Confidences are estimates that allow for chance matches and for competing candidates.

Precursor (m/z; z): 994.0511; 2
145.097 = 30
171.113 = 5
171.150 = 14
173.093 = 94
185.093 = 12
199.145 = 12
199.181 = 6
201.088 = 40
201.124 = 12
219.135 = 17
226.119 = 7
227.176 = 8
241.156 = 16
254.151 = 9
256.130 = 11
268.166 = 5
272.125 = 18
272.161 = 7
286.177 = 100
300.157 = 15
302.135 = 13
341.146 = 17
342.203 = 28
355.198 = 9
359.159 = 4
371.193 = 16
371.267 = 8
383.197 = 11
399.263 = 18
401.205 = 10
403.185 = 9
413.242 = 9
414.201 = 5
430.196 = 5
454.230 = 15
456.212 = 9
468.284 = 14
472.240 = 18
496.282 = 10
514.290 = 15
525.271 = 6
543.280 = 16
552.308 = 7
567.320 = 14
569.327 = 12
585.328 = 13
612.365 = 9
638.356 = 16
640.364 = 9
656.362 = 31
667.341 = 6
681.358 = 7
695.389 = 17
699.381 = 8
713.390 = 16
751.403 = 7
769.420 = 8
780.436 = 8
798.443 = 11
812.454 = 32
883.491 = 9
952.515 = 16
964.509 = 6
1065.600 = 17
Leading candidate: TALLDAAGVASLLTTAEAVVT
Match confidence: 99%
Matched intensity: 69%; Cleavages seen: 10 of 20; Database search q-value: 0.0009; Species: Mus musculus; Precursor neutral mass: 1986.088 Da; Specificity: one end was not made by the enzyme
Fragment ions: 286.177: b3, 173.093: b2, 201.088: int(AE), 812.454: b9, 656.362: b7, 145.097: a2, 342.203: int(LLD), 272.125: int(AEA), 399.263: b4, 219.135: y2, 1065.600: b12-H2O, 638.356: b7-H2O, 952.515: b11-H2O, 371.193: int(LDAA), 713.390: b8, 514.290: b5, 300.157: int(LDA), 171.150: int(VV-CO), 567.320: b6-H2O, 302.135: int(TAE), 585.328: b6, 199.145: int(VV), 201.124: y2-H2O, 496.282: b5-H2O, 883.491: b10, 403.185: int(TTAE), 254.151: int(ASL-H2O), 413.242: int(ALLD), 371.267: a4, 227.176: int(LL), 272.161: int(ASL), 199.181: int(LL-CO), 268.166: b3-H2O, 171.113: int(VA)

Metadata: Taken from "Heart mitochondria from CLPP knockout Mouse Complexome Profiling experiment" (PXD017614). The analysed material came from Mus musculus. Recorded for this sample: material: heart mitochondria; extract: digitonin, BN-PAGE gel slices. Protein digestion was performed with trypsin. Acquisition instrument: Q Exactive. Charge deconvolution was applied to those fragments whose charge was readable.